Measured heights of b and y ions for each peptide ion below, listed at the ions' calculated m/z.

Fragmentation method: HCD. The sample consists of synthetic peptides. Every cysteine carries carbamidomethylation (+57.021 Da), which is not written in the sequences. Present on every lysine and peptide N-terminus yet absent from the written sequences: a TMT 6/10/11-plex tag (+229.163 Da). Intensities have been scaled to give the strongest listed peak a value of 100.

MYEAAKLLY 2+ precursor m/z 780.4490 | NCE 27
361.211 11 b(1)
524.274 6 b(2)
576.828 18 b(6)++
633.370 44 b(7)++
653.317 12 b(3)
689.912 100 b(8)++
724.354 6 b(4)
765.507 6 y(4)
795.391 5 b(5)
836.544 5 y(5)
907.581 11 y(6)
1036.624 7 y(7)
1199.687 13 y(8)

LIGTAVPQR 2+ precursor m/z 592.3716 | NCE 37
175.119 65 y(1)
303.178 2 y(2)
343.254 78 b(1)
400.230 39 y(3)
456.338 30 b(2)
499.299 8 y(4)
513.360 12 b(3)
614.407 35 b(4)
671.383 8 y(6)
685.445 100 b(5)
728.405 58 y(7)
784.513 75 b(6)
841.489 76 y(8)
1009.624 12 b(8)

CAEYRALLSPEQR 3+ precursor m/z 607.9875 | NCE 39
175.119 84 y(1)
303.178 100 y(2)
390.201 21 b(1)
455.226 32 b(5)++
461.238 26 b(2)
529.273 32 y(4)
547.287 16 b(7)++
590.281 84 b(3)
603.829 26 b(8)++
616.305 37 y(5)
616.841 63 y(10)++
647.345 32 b(9)++
729.389 37 y(6)
760.392 37 b(11)++
824.422 11 b(12)++
842.473 16 y(7)
913.510 21 y(8)

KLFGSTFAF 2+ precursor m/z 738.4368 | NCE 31
166.086 5 y(1)
237.123 5 y(2)
384.192 1 y(3)
452.805 4 b(4)++
496.321 12 b(5)++
546.845 63 b(6)++
587.428 6 b(1)
620.379 96 b(7)++
655.897 100 b(8)++
700.512 4 b(2)
847.581 4 b(3)
904.602 3 b(4)
991.634 4 b(5)
1092.682 7 b(6)
1239.750 4 b(7)
1310.787 1 b(8)

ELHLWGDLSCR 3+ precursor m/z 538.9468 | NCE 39
175.119 43 y(1)
305.182 76 b(3)++
335.150 4 y(2)
359.213 37 b(1)
361.724 8 b(4)++
422.182 10 y(3)
454.763 2 b(5)++
472.297 100 b(2)
483.274 7 b(6)++
535.266 50 y(4)
540.787 10 b(7)++
609.356 98 b(3)
650.293 12 y(5)
707.314 70 y(6)
722.440 16 b(4)
893.393 56 y(7)
1006.477 9 y(8)

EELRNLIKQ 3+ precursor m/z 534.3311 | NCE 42
147.076 11 y(1)
359.213 69 b(1)
379.224 21 b(4)++
436.245 15 b(5)++
488.255 90 b(2)
492.787 10 b(6)++
504.334 100 y(2)
549.329 13 b(7)++
557.369 45 y(7)++
601.339 35 b(3)
617.418 40 y(3)
621.890 15 y(8)++
730.502 15 y(4)
844.545 16 y(5)
1097.652 6 b(7)

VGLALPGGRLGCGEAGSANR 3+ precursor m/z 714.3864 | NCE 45
175.119 58 y(1)
289.162 6 y(2)
329.239 26 b(1)
360.199 6 y(3)
386.260 45 b(2)
447.231 5 y(4)
499.344 73 b(3)
504.252 13 y(5)
525.835 1 b(9)++
570.381 100 b(4)
575.290 25 y(6)
652.810 1 y(13)++
681.321 4 y(14)++
683.465 35 b(5)
704.332 4 y(7)
729.847 9 y(15)++
761.354 15 y(8)
783.935 6 b(14)++
786.389 2 y(16)++
819.453 2 b(15)++
821.908 4 y(17)++
847.964 4 b(16)++
906.960 5 y(19)++
921.384 8 y(9)
978.406 25 y(10)
984.020 2 b(19)++
1091.490 15 y(11)

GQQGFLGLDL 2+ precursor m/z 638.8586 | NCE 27
132.102 8 y(1)
247.129 64 y(2)
360.213 20 y(3)
417.234 8 y(4)
530.318 12 y(5)
543.309 11 b(3)
600.330 32 b(4)
747.399 100 b(5)
860.483 75 b(6)
917.504 97 b(7)
1030.588 33 b(8)
1145.615 12 b(9)